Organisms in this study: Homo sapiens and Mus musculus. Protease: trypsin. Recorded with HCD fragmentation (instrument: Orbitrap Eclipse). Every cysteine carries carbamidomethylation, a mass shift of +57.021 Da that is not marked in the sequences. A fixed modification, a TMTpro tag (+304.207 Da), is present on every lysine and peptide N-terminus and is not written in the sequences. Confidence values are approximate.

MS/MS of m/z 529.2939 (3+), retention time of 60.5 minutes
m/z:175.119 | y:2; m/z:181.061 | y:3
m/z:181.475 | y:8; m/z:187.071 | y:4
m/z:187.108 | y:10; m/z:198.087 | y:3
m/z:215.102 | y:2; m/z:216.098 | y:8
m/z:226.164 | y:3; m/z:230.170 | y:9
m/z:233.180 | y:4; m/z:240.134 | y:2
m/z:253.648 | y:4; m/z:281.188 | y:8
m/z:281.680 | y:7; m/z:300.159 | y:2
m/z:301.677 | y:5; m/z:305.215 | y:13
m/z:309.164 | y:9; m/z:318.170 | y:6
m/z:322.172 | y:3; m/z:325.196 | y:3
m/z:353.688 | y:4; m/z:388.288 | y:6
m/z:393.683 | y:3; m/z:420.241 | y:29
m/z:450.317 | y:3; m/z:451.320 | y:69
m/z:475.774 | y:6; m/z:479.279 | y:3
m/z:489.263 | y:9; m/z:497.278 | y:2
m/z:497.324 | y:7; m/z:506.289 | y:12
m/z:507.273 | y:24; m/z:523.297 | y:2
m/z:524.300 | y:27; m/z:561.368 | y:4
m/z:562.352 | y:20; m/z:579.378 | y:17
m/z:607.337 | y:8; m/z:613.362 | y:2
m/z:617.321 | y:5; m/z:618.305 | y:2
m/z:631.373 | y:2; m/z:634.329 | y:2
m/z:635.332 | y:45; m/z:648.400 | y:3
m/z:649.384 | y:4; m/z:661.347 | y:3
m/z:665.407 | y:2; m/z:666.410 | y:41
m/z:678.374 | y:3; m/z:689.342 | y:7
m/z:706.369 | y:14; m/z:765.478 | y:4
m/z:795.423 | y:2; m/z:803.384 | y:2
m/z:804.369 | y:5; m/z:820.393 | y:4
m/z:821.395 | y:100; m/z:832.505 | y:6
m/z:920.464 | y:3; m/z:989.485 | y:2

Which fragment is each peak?
821.395 b5, 451.320 y1, 635.332 b3, 666.410 y3, 420.241 b1, 507.273 b2, 562.352 y2-NH3, 579.378 y2, 706.369 b4, 305.215 tag ion, 187.108 internal VS, 489.263 b2-H2O, 607.337 a3, 216.098 internal SQ, 689.342 b4-NH3, 281.680 y2-NH3++, 617.321 b3-H2O, 804.369 b5-NH3, 561.368 y2-H2O, 649.384 y3-NH3, 765.478 y4, 187.071 internal AD, 920.464 b6, 325.196 y3-NH3++, 648.400 y3-H2O, 678.374 a4, 226.164 y1++, 479.279 a2, 198.087 internal SQ-H2O, 618.305 b3-NH3, 803.384 b5-H2O, 989.485 b7-H2O, 215.102 internal DV

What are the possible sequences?
DSQADVSQK (0.99)